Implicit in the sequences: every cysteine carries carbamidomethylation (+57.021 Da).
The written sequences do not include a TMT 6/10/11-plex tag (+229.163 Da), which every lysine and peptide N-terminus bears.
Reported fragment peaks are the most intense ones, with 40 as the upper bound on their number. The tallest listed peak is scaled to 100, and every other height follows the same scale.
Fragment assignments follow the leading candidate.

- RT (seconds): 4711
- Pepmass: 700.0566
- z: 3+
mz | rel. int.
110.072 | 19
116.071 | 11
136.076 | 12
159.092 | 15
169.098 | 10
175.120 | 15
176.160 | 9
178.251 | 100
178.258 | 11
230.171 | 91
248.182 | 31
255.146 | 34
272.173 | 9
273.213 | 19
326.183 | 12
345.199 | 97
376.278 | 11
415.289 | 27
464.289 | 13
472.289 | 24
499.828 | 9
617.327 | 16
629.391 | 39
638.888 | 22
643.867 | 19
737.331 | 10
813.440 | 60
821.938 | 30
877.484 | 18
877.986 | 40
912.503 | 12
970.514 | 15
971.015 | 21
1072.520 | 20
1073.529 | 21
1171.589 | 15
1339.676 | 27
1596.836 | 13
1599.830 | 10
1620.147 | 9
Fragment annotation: 175.12 -> y1 +R | 272.17 -> y2 +P | 813.44 -> y8 | 1072.52 -> y11 +SGD | 1171.59 -> y12 +V | 1339.68 -> y14 +PA | 877.48 -> y16(2+) +GK | 345.20 -> b1 +N[+0.9840] | 464.29 -> b5(2+) | 821.94 -> b13(2+) | 255.15 -> y2-17 | 326.18 -> y3-17 | 159.09 -> immonium W | 230.17 -> intact tag | 1073.53 -> y11 13C
First choice: N[+0.9840]GKPAVSGDGGWGIAPR - 99%
PTMs: deamidation on N1; Monoisotopic mass: 2097.1373 Da; Intensity explained: 48%; Cleavages seen: 8 of 16; Protein's organism: Desulfitobacterium hafniense; Observed mass: 2097.148 Da

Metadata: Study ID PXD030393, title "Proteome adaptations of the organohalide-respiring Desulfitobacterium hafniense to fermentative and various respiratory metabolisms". The sample was prepared from Desulfitobacterium hafniense DCB-2. Cell pellets sonicated, SDS-solubilised, FASP digestion with Lys-C/trypsin, TMT10plex labelling, pooled, OFF-Gel fractionation into 12 fractions; nano RP C18 LC on Orbitrap Fusion Lumos, top-speed DDA with HCD. Experimental condition: strain: DCB-2; material: cells; extract: OFF-Gel peptide fraction; fraction: 04. Proteolysis was carried out with trypsin. Acquisition: HCD on Orbitrap Fusion Lumos.